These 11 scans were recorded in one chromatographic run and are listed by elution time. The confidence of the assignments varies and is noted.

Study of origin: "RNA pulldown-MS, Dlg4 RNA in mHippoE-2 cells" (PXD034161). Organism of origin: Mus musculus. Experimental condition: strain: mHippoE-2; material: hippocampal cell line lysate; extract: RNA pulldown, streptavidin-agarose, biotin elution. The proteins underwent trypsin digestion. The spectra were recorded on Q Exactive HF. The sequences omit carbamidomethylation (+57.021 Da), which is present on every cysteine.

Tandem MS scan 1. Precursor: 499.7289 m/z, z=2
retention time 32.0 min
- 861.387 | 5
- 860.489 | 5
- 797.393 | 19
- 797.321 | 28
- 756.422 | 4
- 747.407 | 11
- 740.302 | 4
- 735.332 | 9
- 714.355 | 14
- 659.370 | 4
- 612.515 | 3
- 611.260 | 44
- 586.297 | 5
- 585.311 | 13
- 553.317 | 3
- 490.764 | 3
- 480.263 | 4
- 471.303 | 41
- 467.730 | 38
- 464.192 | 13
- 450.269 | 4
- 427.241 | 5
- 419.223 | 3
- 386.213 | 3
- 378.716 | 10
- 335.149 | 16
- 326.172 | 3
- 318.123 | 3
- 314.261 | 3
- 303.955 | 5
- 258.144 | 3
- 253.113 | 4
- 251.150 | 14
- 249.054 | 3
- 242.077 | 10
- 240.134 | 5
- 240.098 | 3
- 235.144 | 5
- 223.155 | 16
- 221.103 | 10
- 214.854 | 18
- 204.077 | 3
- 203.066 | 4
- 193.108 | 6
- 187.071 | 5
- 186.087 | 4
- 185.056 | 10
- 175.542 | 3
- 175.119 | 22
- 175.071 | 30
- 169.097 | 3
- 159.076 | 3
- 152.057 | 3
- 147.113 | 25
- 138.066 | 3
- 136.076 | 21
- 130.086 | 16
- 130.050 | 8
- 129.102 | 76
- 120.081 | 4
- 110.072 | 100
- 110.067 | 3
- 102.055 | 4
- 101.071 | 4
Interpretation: unidentified

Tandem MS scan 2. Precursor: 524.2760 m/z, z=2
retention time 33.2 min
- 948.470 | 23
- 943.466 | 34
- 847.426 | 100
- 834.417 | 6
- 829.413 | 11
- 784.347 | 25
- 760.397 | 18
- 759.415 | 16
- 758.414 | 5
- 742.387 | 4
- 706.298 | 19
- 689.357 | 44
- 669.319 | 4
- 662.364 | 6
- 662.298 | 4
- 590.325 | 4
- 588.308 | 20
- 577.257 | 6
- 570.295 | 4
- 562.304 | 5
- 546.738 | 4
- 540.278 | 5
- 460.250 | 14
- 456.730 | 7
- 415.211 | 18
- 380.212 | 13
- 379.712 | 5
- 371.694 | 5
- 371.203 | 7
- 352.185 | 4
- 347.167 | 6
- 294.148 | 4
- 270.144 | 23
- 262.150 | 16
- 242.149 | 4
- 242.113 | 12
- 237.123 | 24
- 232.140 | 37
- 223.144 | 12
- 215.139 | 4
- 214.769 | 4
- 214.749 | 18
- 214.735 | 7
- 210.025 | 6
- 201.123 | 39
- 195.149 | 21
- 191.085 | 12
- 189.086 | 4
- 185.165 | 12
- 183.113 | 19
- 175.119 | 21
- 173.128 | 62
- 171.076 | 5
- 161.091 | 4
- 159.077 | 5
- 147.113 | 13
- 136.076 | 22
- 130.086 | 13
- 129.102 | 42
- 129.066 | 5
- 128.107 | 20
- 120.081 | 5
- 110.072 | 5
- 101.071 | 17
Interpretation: none found

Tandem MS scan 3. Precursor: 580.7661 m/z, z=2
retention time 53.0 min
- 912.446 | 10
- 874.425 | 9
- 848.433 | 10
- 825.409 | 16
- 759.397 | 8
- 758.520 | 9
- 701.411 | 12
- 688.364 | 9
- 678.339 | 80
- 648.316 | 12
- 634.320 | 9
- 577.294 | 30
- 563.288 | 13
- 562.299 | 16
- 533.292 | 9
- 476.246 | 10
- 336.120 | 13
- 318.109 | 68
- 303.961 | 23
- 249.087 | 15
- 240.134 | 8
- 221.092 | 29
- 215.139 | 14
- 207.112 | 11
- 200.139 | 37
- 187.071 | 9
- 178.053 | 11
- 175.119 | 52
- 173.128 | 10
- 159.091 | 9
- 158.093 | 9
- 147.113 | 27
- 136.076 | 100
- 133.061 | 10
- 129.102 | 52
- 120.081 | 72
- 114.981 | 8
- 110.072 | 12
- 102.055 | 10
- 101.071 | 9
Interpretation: none found

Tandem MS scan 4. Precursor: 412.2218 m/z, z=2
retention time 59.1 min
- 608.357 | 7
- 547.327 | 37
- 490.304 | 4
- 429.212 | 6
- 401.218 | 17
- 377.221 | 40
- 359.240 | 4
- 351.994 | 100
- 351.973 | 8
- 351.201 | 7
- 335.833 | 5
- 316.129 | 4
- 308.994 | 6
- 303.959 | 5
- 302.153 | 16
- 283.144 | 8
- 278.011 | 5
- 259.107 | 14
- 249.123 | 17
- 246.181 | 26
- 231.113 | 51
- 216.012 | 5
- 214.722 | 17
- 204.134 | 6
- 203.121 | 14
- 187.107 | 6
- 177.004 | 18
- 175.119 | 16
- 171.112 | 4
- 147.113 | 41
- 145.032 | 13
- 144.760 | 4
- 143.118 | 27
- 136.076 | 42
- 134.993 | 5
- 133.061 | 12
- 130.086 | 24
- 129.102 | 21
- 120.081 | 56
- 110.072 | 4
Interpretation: EFGIMVK
Posterior probability: 0.95
Formula: C38H62N8O10S
Precursor mass error: -2.3 ppm
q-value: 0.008
Peak annotations: 120.081 -> imm F, 129.102 -> y1-H2O, 130.086 -> y1-NH3, 147.113 -> y1, 246.181 -> y2, 249.123 -> a2, 259.107 -> b2-H2O, 302.153 -> internal GIM, 316.129 -> b3-H2O, 377.221 -> y3, 401.218 -> internal GIMV, 429.212 -> b4-H2O, 490.304 -> y4, 547.327 -> y5

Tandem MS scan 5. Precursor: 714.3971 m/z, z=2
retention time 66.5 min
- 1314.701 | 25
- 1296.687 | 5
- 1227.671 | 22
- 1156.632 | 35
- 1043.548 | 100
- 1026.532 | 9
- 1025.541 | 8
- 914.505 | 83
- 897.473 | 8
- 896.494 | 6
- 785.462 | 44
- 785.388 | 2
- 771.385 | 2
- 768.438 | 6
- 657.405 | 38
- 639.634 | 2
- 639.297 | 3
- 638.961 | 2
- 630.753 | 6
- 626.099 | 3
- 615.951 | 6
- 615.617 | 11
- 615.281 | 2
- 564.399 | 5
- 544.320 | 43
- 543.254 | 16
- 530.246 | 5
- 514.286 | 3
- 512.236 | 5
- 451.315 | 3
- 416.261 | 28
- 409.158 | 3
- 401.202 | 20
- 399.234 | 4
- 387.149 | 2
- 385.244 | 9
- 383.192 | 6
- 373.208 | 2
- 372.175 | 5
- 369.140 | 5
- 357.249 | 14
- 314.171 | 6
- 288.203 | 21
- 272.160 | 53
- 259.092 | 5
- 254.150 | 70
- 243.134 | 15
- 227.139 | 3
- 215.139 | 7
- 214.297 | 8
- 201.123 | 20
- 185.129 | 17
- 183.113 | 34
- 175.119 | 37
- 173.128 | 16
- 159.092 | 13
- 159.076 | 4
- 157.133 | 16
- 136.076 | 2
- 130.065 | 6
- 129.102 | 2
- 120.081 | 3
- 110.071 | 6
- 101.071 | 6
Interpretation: no reliable match

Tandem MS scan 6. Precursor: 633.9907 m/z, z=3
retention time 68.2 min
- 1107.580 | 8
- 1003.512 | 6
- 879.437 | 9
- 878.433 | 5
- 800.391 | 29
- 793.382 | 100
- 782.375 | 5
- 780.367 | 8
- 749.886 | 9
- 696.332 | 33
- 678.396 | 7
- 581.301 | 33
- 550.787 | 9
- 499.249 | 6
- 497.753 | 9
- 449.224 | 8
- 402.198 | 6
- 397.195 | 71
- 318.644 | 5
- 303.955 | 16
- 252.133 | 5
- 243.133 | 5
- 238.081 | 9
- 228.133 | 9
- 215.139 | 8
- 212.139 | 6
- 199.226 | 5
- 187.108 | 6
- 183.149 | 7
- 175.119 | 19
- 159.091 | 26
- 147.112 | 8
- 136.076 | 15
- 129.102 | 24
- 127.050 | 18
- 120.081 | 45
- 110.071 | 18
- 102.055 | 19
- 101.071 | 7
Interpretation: not identified

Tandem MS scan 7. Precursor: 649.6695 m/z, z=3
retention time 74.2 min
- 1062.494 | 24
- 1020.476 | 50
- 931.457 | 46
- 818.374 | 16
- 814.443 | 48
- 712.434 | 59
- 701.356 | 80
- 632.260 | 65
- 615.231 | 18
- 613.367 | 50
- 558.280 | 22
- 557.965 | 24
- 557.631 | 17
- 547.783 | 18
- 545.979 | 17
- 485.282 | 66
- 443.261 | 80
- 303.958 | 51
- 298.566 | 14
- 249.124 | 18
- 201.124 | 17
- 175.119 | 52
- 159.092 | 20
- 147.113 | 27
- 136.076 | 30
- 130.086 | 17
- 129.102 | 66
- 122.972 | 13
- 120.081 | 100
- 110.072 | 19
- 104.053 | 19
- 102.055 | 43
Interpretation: HVYLTYENLLSEPVGGR
Posterior probability: 0.90
Formula: C88H135N23O27
Precursor mass error: -1.6 ppm
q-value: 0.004
Peak annotations: 102.055 -> imm E, 110.072 -> imm H, 136.076 -> imm Y, 175.119 -> y1, 485.282 -> y5, 558.280 -> b9-H2O^2, 701.356 -> y7, 814.443 -> y8, 1020.476 -> b8

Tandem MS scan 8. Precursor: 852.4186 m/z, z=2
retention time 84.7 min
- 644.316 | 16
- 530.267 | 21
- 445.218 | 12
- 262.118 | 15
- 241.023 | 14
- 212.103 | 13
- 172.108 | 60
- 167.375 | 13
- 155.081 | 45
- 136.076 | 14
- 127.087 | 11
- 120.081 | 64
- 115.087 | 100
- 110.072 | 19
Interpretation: (ac)-MKDLNRTGPCLNSR
Posterior probability: 0.25
Also possible: anything else (confidence 0.75)
Peak annotations: 530.267 -> b4, 644.316 -> b5

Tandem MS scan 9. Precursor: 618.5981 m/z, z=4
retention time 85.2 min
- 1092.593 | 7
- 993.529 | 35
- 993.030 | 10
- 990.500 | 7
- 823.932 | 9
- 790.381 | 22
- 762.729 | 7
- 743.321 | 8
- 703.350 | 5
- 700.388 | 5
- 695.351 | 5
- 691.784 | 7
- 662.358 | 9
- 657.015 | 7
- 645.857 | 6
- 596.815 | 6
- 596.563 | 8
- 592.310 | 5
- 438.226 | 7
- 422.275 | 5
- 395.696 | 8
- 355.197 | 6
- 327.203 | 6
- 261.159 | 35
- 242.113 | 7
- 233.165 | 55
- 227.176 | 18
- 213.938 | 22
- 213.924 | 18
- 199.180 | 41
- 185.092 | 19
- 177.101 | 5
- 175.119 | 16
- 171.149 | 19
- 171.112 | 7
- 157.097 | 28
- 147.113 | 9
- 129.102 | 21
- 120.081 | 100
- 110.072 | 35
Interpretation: unassigned

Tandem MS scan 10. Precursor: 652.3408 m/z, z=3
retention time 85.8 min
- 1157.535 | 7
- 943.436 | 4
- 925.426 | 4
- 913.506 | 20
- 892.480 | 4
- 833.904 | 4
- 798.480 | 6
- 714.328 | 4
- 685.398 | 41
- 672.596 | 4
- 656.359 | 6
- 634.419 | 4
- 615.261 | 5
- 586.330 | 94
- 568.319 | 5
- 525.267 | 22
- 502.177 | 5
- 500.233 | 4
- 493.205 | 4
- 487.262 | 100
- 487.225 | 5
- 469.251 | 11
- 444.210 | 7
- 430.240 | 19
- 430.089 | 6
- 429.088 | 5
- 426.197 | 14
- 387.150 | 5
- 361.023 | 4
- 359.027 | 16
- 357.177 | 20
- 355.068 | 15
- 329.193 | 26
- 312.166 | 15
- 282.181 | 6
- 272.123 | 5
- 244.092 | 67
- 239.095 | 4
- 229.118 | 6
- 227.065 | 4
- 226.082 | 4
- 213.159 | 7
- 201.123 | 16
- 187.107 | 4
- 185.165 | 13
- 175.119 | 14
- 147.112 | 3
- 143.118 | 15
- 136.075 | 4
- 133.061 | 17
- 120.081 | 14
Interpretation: unknown

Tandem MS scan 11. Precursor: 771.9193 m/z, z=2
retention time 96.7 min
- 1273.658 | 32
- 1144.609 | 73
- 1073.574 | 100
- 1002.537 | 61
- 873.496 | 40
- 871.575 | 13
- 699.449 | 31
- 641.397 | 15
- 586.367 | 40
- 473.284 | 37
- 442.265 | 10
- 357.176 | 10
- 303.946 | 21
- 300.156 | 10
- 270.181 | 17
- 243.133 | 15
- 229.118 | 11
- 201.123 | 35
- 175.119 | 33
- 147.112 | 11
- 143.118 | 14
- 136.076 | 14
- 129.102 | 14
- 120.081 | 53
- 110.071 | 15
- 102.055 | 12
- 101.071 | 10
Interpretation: not identified